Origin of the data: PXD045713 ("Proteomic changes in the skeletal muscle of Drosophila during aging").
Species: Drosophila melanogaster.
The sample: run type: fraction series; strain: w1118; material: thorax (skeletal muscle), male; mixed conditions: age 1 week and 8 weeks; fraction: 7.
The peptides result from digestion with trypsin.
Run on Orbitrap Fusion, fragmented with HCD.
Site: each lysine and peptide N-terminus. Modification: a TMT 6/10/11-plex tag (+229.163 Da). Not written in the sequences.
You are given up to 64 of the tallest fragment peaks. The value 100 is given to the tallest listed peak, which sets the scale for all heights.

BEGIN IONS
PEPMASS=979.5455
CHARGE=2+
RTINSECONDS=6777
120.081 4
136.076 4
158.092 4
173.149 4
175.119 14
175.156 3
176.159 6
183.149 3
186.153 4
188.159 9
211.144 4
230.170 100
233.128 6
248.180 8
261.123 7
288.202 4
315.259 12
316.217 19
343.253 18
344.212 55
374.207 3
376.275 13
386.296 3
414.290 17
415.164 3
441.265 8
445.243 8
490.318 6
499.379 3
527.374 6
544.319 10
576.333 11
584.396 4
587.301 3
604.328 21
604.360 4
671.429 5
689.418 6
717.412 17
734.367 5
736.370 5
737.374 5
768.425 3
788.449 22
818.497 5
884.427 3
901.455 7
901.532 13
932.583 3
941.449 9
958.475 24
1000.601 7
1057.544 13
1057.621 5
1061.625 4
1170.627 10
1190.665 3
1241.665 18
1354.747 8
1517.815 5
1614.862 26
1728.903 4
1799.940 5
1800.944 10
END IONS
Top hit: NPYLALVGPMEQQLR
Confidence: 90%
Formula: C85[13C]4H145N22[15N]O24S; Theoretical neutral mass: 1957.0658 Da; Precursor error: +5.4 ppm; Organism: Drosophila melanogaster; Neutral mass: 1957.076 Da; Order not shown by the fragments: P9-E11
Interpreted peaks: 175.119 (y1) | 288.202 (y2) | 544.319 (y4) | 901.455 (y7) | 958.475 (y8) | 1057.544 (y9) | 1170.627 (y10) | 1241.665 (y11) | 1354.747 (y12) | 1517.815 (y13) | 1614.862 (y14) | 344.212 (b1) | 441.265 (b2) | 604.328 (b3) | 717.412 (b4) | 788.449 (b5) | 901.532 (b6) | 1000.601 (b7) | 1057.621 (b8) | 158.092 (y1-NH3) | 884.427 (y7-NH3) | 941.449 (y8-NH3) | 587.301 (b3-NH3) | 316.217 (a1) | 576.333 (a3) | 689.418 (a4) | 233.128 (internal PY-CO) | 261.123 (internal PY) | 374.207 (internal PYL) | 415.164 (internal GPME) | 445.243 (internal PYLA) | 136.076 (imm. Y) | 230.170 (tag ion)